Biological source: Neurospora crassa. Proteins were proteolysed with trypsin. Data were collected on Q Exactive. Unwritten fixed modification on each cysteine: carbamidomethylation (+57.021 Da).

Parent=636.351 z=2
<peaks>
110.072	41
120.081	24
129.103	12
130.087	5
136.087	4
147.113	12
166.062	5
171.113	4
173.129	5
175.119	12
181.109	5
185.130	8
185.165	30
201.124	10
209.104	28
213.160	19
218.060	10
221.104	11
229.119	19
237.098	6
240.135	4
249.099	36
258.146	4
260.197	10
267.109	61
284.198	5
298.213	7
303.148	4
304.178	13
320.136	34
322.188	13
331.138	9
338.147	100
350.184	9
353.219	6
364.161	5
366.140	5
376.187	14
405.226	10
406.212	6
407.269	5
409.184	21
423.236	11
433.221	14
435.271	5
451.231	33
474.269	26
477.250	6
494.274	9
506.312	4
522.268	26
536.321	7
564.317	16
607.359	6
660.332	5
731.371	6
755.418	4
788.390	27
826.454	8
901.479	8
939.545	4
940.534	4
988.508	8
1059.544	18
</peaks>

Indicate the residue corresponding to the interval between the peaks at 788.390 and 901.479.
The residue matching the gap of 113.089 is leucine or isoleucine (L/I), residue mass 113.084.

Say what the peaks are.
y1 +R (175.119), y4 +IGE (474.269), y6 +AD (660.332), y7 +A (731.371), y8 +G (788.390), y9 +L (901.479), y10 +S (988.508), y11 +A (1059.544), b2 +IV (213.160), b3 +A (284.198), b4-H2O (353.219), a2 (185.165)

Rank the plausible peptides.
IVASLGAADIGER, 99%